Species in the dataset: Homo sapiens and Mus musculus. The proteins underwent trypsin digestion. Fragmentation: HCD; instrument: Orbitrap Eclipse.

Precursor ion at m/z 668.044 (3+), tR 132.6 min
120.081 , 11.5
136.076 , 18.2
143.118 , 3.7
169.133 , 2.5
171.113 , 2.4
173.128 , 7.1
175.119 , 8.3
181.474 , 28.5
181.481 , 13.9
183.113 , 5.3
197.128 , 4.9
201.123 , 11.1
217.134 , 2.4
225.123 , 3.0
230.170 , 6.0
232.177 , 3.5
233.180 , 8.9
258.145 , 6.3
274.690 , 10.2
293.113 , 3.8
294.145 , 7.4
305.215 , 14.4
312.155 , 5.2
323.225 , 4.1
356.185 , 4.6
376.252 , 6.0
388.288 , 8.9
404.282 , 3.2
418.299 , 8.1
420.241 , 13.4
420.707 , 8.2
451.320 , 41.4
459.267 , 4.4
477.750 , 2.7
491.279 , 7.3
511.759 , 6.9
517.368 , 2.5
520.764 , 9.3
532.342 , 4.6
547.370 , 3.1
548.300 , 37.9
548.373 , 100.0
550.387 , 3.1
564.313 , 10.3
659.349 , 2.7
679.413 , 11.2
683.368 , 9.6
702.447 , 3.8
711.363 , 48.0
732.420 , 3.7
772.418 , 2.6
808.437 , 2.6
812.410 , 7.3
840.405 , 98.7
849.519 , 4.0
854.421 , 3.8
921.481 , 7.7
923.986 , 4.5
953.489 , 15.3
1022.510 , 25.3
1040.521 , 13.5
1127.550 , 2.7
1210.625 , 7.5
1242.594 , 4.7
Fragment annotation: {"y_1": 451.320, "y_2": 548.373, "y_2(2+)": 274.690, "y_3": 679.413, "y_5": 849.519, "b_1": 420.241, "b_2": 491.279, "b_3": 548.300, "b_4": 711.363, "b_5": 840.405, "b_6": 953.489, "b_7": 1040.521, "b_9": 1210.625, "b_7-H2O": 1022.510, "a_4": 683.368, "a_5": 812.410, "int. LG-CO": 143.118, "int. LG": 171.113, "int. IS-CO": 173.128, "int. IS-H2O": 183.113, "int. IS": 201.123, "int. SLG": 258.145, "int. YE": 293.113, "imm. Y": 136.076, "cleaved tag": 305.215}
Interpretation: (tmtpro)-DAGYEISLGLMPK(tmtpro), 0.99
PTMs: a TMTpro tag on the N-terminus and a TMTpro tag on K13 | Molecular formula: C78[13C]14H150N16[15N]4O26S | Monoisotopic mass: 2001.1102 Da | Cleavages seen: 12 of 12 | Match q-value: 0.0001 | Precursor neutral mass: 2001.110 Da